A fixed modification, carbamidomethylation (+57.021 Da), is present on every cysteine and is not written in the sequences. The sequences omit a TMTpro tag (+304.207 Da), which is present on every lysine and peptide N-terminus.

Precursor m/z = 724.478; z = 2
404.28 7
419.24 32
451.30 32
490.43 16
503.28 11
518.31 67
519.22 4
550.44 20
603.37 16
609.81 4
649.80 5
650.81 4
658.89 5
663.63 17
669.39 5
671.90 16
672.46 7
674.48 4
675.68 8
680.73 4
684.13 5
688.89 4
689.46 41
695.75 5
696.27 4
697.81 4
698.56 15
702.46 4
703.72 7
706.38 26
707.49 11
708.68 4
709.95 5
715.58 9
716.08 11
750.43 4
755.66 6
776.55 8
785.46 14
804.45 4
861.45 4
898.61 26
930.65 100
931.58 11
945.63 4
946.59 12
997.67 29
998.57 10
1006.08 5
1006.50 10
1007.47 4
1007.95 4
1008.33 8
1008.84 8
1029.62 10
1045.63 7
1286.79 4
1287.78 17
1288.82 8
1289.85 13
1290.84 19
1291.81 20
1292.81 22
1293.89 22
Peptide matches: {"NVPGLIVK": 0.99}
Mods: only the fixed ones
Calculated monoisotopic mass: 1446.9419 Da
Intensity explained: 48%
Bonds covered: 6 of 7
Organism: Streptomyces formicae
Fragment annotation:
* 930.65 = y6+
* 518.31 = b2+
* 451.30 = y1+
* 419.24 = b1+
* 997.67 = b7+
* 898.61 = b6+
* 550.44 = y2+
* 663.63 = y3+
* 490.43 = a2+
* 785.46 = b5+
* 931.58 = y6+ isotope
* 1029.62 = y7+
* 998.57 = b7+ isotope
* 715.58 = parent-H2O++
* 776.55 = y4+
* 672.46 = b4+
* 519.22 = b2+ isotope

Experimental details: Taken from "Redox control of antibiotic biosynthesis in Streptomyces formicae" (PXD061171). The biological material was derived from Streptomyces formicae. Conditions of this sample: material: whole-cell biomass; medium: SFM agar; time: 5 days growth. The protein sample was treated with trypsin for digestion. Peptides were fragmented with CID and the spectra were recorded on Orbitrap Eclipse. MS2 resolution: low (0.5 m/z tolerance).